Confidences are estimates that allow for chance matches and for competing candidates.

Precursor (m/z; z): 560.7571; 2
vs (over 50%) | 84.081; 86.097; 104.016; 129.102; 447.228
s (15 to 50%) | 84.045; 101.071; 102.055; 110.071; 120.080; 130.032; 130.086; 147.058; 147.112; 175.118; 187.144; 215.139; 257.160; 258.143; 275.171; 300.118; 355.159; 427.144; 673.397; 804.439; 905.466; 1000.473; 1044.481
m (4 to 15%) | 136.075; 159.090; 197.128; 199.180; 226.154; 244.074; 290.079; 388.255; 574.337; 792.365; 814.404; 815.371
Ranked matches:
* C[Propionamide]DQEWIQK, 0.70
Marked peaks: 84.045 = E-H2O immonium, 84.081 = K-NH3 immonium, 86.097 = L/I immonium, 101.071 = Q immonium, 102.055 = E immonium, 129.102 = y1-H2O, 130.086 = y1-NH3, 147.058 = a1, 147.112 = y1, 159.090 = W immonium, 257.160 = y2-H2O, 258.143 = y2-NH3, 275.171 = y2, 290.079 = b2, 388.255 = y3, 574.337 = y4, 814.404 = y6-NH3

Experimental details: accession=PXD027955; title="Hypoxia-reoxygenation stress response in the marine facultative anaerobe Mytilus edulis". Source organism: Mytilus edulis. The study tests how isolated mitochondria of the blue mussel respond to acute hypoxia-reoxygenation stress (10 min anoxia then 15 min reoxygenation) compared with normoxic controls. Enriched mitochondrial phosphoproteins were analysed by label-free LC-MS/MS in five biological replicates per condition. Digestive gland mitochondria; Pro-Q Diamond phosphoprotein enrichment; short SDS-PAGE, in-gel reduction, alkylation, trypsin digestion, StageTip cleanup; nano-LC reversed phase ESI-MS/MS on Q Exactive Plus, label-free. Conditions of this sample: material: digestive gland mitochondria; extract: phosphoprotein enrichment; treatment: normoxic control. Protein cleavage by trypsin.